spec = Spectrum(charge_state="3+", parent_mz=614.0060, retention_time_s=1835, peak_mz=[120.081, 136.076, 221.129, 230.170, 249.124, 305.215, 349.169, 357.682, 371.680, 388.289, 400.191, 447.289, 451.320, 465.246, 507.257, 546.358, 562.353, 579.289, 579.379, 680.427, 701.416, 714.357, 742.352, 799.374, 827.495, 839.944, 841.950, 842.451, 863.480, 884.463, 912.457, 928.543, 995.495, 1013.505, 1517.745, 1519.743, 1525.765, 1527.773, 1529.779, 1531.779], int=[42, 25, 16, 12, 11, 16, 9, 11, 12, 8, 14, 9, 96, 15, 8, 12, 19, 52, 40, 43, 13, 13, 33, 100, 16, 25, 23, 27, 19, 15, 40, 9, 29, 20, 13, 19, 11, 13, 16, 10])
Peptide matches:
1. (tmtpro)-C(cam)NYGLTFTQK(tmtpro) (confidence 99%)
PTMs: a TMTpro tag on the N-terminus, carbamidomethylation on C1 and a TMTpro tag on K10
Chemical formula: C70[13C]14H132N16[15N]4O23S
Calculated mass: 1838.9846 Da
Precursor mass error: +6.3 ppm
Explained intensity: 70%
Bond coverage: 9 of 9
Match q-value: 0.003
Measured neutral mass: 1838.996 Da
Fragment annotation:
imm F 120.081
imm Y 136.076
int. TF-CO 221.129
int. TF 249.124
whole tag 305.215
y1 451.320
b1 465.246
y2-NH3 562.353
b2 579.289
y2 579.379
y3 680.427
a3 714.357
b3 742.352
b4 799.374
y4 827.495
a5 884.463
b5 912.457
y5 928.543
b6-H2O 995.495
b6 1013.505

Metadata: Species sampled: Mus musculus. Experimental condition: multiplex: pooled TMTpro-16plex channels of mixed experimental conditions. Protease: trypsin. Fragmentation was carried out by HCD, with Orbitrap Eclipse as the instrument.